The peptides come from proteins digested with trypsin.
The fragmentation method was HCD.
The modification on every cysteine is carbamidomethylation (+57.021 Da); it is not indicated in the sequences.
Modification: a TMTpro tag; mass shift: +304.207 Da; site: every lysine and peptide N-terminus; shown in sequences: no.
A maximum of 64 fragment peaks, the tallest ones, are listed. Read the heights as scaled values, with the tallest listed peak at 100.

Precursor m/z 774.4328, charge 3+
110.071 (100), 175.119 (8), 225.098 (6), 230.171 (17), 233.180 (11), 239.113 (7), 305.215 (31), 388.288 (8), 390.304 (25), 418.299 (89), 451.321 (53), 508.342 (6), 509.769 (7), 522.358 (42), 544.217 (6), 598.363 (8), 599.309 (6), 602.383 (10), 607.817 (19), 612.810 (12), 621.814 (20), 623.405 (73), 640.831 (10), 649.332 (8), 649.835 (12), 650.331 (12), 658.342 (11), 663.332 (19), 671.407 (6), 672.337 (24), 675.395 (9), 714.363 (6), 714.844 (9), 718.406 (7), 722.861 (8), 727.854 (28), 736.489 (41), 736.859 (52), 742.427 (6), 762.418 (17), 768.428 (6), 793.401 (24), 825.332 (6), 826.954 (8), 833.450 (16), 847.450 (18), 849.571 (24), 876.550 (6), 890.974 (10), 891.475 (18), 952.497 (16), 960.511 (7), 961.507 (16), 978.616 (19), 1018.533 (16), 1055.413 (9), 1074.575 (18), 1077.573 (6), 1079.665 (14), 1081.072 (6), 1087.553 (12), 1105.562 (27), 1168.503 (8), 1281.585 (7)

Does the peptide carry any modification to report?
No reportable modification.

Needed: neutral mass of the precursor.
Result 2320.277 Da; calc: (m/z − 1.00728) × 3.

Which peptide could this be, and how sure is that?
LPSCAQGSHTELLTAK
Conf.: very high, 99%

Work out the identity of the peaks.
110.071 (imm(H)), 225.098 (internal SH), 239.113 (internal HT), 305.215 (tag ion), 390.304 (a1), 418.299 (b1), 451.321 (y1), 522.358 (y2), 544.217 (internal PSCAQ), 602.383 (b3), 612.810 (b9-H2O++), 621.814 (b9++), 623.405 (y3), 663.332 (b10-H2O++), 672.337 (b10++), 727.854 (b11-H2O++), 736.489 (y4), 736.859 (b11++), 762.418 (b4), 768.428 (prec-H2O+++), 793.401 (b12++), 833.450 (b5), 849.571 (y5), 952.497 (y15++), 961.507 (b6), 978.616 (y6), 1018.533 (b7), 1077.573 (a8), 1079.665 (y7), 1087.553 (b8-H2O), 1105.562 (b8)

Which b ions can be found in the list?
b1, b3, b4, b5, b6, b7, b8, b9, b10, b11 and b12.

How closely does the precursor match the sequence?
Compared with the calculated m/z (774.4308), the error amounts to +2.6 ppm.

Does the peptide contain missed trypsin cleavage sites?
Count: 0.